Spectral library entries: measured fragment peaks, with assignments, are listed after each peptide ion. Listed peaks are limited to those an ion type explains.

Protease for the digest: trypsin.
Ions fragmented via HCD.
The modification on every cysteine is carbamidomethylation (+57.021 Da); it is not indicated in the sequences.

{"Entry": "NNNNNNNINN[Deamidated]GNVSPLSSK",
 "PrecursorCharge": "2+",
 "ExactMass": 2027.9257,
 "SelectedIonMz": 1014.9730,
 "masses": [212.067, 229.094, 234.145, 303.166, 321.178, 326.111, 343.136, 434.257, 440.149, 457.181, 513.308, 531.314, 554.193, 571.229, 600.333, 618.347, 668.242, 685.257, 717.427, 782.294, 831.464, 888.480, 895.368, 912.400, 1003.510, 1099.535, 1100.530, 1117.547, 1230.641, 1295.487, 1344.674, 1441.687, 1458.714, 1572.774, 1669.793, 1686.818],
 "heights": [85, 241, 145, 58, 369, 93, 54, 51, 37, 84, 82, 999, 52, 90, 76, 590, 102, 50, 60, 91, 60, 295, 143, 107, 401, 63, 158, 616, 157, 46, 151, 48, 105, 56, 54, 53],
 "ann": ["b2-NH3", "b2", "y2", "y3-H2O", "y3", "b3-NH3", "b3", "y4", "b4-NH3", "b4", "y5-H2O", "y5", "b5-NH3", "b5", "y6-H2O", "y6", "b6-NH3", "b6", "y7", "b7-NH3", "y8", "y9", "b8-NH3", "b8", "y10", "y11-H2O", "y11-NH3", "y11", "y12", "b12-NH3", "y13", "y14-NH3", "y14", "y15", "y16-NH3", "y16"]}
Est. probability: 98%